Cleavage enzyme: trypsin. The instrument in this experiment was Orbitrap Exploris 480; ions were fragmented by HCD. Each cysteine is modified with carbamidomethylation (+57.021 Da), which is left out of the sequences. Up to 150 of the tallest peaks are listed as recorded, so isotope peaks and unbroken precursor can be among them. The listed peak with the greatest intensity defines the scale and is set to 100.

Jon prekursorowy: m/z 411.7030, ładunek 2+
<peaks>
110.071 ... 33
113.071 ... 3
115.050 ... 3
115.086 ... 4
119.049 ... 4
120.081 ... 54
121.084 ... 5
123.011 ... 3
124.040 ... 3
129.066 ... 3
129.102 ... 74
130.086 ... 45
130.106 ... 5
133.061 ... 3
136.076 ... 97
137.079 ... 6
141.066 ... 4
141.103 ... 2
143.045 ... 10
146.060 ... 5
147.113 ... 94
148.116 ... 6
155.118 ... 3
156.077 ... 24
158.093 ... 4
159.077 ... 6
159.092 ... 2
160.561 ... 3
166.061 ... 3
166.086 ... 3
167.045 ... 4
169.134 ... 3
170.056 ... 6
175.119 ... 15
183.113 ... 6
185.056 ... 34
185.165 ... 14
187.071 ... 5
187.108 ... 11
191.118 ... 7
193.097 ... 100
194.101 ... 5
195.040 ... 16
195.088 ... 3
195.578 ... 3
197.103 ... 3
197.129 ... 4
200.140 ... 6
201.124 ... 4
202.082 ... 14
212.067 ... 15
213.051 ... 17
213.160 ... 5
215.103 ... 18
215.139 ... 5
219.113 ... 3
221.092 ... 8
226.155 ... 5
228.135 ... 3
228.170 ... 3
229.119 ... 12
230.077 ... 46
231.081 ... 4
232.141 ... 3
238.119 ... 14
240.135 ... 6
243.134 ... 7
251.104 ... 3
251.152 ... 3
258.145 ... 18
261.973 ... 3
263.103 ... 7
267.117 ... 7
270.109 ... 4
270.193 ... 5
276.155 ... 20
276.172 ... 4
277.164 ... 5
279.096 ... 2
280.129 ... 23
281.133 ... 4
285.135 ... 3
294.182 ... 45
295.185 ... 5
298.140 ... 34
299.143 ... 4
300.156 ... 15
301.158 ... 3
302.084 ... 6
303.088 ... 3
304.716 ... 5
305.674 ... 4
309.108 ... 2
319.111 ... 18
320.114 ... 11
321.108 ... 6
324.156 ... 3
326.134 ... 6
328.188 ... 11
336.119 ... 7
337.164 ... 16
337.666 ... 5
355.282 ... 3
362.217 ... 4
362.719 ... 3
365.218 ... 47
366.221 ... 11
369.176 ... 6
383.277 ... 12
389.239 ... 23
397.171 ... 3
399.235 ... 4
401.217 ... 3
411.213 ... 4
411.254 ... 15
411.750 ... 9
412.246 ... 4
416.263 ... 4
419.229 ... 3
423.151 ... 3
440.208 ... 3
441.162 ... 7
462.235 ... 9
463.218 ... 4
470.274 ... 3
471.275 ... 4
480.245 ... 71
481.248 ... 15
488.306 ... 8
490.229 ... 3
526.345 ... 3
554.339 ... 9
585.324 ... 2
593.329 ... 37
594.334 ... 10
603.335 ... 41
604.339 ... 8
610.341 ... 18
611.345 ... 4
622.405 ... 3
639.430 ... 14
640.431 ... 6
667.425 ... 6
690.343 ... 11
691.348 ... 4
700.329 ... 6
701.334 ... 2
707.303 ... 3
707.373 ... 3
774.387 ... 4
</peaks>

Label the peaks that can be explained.
147.11: y1
294.18: y2
365.22: y3
480.25: y4
593.33: y5
707.37: y6
230.08: b2
129.10: y1-18
130.09: y1-17
276.17: y2-18
462.24: y4-18
463.22: y4-17
690.34: y6-17
212.07: b2-18
213.05: b2-17
326.13: b3-17
441.16: b4-17
202.08: a2
300.16: IDA internal
120.08: immonium F
121.08: immonium F isotope
130.11: y1-18 isotope
148.12: y1 isotope
231.08: b2 isotope
295.19: y2 isotope
301.16: IDA internal isotope
366.22: y3 isotope
481.25: y4 isotope
594.33: y5 isotope
691.35: y6-17 isotope

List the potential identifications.
DNIDAFK
Posterior probability: 99%

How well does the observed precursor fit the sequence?
Calc. m/z 411.7032, error -0.6 ppm.

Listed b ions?
b2.